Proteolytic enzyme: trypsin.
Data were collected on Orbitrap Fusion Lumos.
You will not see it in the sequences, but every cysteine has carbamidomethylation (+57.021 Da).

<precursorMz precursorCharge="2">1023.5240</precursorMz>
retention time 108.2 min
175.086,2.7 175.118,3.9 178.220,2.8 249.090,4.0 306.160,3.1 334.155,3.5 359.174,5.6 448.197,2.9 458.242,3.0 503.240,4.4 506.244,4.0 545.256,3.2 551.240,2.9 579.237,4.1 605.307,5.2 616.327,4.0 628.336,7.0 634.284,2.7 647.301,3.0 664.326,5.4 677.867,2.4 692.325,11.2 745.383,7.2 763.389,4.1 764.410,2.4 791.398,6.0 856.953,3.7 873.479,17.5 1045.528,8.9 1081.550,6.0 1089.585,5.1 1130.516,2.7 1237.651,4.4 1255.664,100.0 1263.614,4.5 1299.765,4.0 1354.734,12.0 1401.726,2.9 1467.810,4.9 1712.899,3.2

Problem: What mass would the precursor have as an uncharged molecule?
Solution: Subtract 1.00728 from the m/z and multiply the result by 2: 2045.033 Da.

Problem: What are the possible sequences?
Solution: FWGGMLVPIGDKPSSIADR
Match confidence: very strong

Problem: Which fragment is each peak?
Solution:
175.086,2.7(none) 175.118,3.9(y1) 178.220,2.8(none) 249.090,4.0(none) 306.160,3.1(a2) 334.155,3.5(b2) 359.174,5.6(internal-GGML) 448.197,2.9(b4) 458.242,3.0(none) 503.240,4.4(none) 506.244,4.0(none) 545.256,3.2(none) 551.240,2.9(a5) 579.237,4.1(b5) 605.307,5.2(none) 616.327,4.0(none) 628.336,7.0(y12^2+) 634.284,2.7(none) 647.301,3.0(none) 664.326,5.4(a6) 677.867,2.4(y13^2+) 692.325,11.2(b6) 745.383,7.2(y7) 763.389,4.1(none) 764.410,2.4(none) 791.398,6.0(b7) 856.953,3.7(y17^2+) 873.479,17.5(y8) 1045.528,8.9(y10) 1081.550,6.0(none) 1089.585,5.1(none) 1130.516,2.7(none) 1237.651,4.4(y12-H2O) 1255.664,100.0(y12) 1263.614,4.5(none) 1299.765,4.0(none) 1354.734,12.0(y13) 1401.726,2.9(none) 1467.810,4.9(y14) 1712.899,3.2(y17)

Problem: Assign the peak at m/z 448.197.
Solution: The peak at m/z 448.197 belongs to b4, i.e. the first 4 residues (FWGG), charge 1+.

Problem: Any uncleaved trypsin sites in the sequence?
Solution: No missed sites.

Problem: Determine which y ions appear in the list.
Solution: y1, y7, y8, y10, y12, y13, y14 and y17.

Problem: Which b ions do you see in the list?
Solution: b2, b4, b5, b6 and b7.